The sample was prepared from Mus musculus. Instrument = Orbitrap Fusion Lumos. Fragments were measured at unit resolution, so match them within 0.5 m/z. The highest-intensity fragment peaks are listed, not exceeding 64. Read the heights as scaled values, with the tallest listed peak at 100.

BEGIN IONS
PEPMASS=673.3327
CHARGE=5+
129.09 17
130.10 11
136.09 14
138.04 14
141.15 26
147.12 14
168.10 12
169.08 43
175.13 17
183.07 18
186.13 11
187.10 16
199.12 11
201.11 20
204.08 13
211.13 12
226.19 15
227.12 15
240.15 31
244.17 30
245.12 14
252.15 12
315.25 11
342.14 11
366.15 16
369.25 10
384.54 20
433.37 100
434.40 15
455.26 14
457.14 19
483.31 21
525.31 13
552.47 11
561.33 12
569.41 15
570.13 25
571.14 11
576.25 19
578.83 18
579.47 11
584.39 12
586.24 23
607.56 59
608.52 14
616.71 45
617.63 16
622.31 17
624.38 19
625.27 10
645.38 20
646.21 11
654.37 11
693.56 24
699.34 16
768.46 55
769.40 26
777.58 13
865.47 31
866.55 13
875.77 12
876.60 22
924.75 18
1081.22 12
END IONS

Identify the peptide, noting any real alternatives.
LPEDDEPPARPPAPAGAS[Phospho]PLAEPAAPPSTPAAPK (high)

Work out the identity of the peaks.
y1	147.12
y2	244.17
y3	315.25
y5	483.31
y6	584.39
y8	768.46
y9	865.47
y9^2	433.37
b2	211.13
b4	455.26
b6	699.34
b13^2	693.56
b15^2	777.58
y1-18	129.09
y2-18	226.19
y4-17	369.25
b22-98^2	1081.22
a2	183.07
b19-98^2 or b18^2	924.75
y8 iso1	769.40
y9 iso1	866.55

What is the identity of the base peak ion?
m/z 433.37 represents y9^2, namely the last 9 residues (PPSTPAAPK), charge 2+.

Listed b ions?
b2, b4, b6, b13 and b15.